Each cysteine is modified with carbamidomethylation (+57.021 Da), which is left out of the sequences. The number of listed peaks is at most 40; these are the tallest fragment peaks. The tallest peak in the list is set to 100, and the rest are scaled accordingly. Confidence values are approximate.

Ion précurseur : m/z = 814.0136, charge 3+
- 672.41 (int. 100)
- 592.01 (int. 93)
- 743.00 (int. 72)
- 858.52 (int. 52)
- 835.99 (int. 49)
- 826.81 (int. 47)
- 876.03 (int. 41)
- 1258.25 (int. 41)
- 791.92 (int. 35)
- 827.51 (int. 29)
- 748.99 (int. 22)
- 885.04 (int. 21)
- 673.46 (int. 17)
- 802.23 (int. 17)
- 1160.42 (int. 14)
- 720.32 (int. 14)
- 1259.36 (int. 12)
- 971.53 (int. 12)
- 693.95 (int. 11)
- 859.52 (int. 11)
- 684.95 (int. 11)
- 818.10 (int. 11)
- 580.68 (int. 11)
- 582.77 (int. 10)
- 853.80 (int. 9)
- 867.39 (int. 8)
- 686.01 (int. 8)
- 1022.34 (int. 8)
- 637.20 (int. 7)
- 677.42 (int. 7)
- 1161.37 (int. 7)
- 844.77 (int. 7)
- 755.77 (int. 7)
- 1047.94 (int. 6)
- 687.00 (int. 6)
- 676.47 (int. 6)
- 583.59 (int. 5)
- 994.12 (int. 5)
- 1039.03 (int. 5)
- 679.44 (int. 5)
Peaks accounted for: {"672.41": "y6", "858.52": "y8", "971.53": "y9", "592.01": "y11^2", "853.80": "y15^2", "1022.34": "y18^2", "1258.25": "b10", "791.92": "b13^2", "885.04": "b15^2", "637.20": "b6-H3PO4", "1160.42": "b10-H3PO4", "580.68": "b10-H3PO4^2", "743.00": "b13-H3PO4^2", "876.03": "b15-H2O^2", "1047.94": "b19-H3PO4^2", "720.32": "y13^2 or y19^3", "673.46": "y6 M+1", "859.52": "y8 M+1", "1161.37": "b10-H3PO4 M+1", "1259.36": "b10 M+1"}
Shortlist:
  S[+79.9663]DDGS[+79.9663]IEHQEPNLSVPEVVTK (90%)
PTMs: phosphorylation on S1 and phosphorylation on S5; Theoretical neutral mass: 2439.0244 Da; Intensity explained: 68%; Backbone bonds with an ion: 6 of 20; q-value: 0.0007; Residues whose order the peaks leave open: S1-D3, G4-I6, E7-E10, P11-N12, S14-V15, P16-K21

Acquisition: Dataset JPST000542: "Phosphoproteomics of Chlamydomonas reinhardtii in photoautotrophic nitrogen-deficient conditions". Recorded for this sample: organism: Chlamydomonas reinhardtii; material: cells; genotype: wild type; medium: photoautotrophic, nitrogen-deficient, air with 5% CO2. The protein sample was treated with trypsin for digestion. For these measurements the instrument was LTQ Orbitrap. The fragment scans are low resolution (about ±0.5 m/z).